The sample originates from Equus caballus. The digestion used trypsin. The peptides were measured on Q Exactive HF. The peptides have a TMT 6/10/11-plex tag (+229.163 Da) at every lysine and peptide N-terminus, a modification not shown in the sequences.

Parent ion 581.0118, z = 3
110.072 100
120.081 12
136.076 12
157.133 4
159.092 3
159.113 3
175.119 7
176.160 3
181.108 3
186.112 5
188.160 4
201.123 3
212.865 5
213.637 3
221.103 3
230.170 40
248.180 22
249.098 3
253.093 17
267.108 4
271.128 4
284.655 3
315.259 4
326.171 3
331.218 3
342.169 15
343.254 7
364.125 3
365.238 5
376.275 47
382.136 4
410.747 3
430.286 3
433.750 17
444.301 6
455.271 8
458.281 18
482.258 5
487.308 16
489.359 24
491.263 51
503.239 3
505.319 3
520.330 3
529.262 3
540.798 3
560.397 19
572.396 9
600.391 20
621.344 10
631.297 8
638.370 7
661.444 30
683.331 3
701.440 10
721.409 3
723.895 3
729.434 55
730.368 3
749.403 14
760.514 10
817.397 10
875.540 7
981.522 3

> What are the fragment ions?
110.072 (imm H); 201.123 (internal VT); 230.170 (tag ion); 249.098 (internal EH-H2O); 253.093 (internal HD); 267.108 (internal EH); 315.259 (a1); 343.254 (b1); 364.125 (internal EHD-H2O); 376.275 (y1); 382.136 (internal EHD); 430.286 (b2); 433.750 (b6++); 482.258 (b7-H2O++); 487.308 (b3); 489.359 (y2); 491.263 (b7++); 540.798 (b8++); 560.397 (y3); 572.396 (a4); 600.391 (b4); 661.444 (y4); 701.440 (a5); 729.434 (b5); 760.514 (y5); 875.540 (y6); 981.522 (b7)

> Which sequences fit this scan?
LSGLEHDVTAIK
Conf.: 99%